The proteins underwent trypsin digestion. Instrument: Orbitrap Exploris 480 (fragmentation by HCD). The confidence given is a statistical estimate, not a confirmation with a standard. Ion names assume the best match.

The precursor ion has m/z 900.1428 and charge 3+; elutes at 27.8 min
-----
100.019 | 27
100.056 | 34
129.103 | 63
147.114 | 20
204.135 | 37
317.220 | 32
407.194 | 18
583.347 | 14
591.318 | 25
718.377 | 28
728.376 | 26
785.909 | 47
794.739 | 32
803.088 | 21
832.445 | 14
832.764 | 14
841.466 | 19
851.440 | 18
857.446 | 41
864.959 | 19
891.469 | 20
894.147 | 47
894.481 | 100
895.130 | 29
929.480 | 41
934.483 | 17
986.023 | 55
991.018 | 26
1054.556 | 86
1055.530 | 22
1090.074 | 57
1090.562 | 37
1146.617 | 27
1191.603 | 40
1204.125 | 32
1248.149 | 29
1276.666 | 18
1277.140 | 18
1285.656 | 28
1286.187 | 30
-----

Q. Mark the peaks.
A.
- 129.103: y1-H2O
- 147.114: y1
- 204.135: y2
- 317.220: y3
- 407.194: b3
- 591.318: b5
- 718.377: y8
- 728.376: b6
- 803.088: y23+++
- 841.466: b7
- 857.446: b15-NH3++
- 864.959: y17++
- 894.147: precursor-H2O+++
- 894.481: precursor-H2O+++ 13C
- 929.480: y18++
- 934.483: b16++
- 986.023: y19++
- 991.018: b17++
- 1054.556: y20++
- 1090.074: y21++
- 1146.617: y22++
- 1191.603: b22++
- 1204.125: y23++
- 1248.149: b23++
- 1276.666: b24++
- 1277.140: y24-NH3++
- 1285.656: y24++

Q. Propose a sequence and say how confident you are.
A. KYDLAHIESGAIFREHIGGGTELGK (confidence 0.99)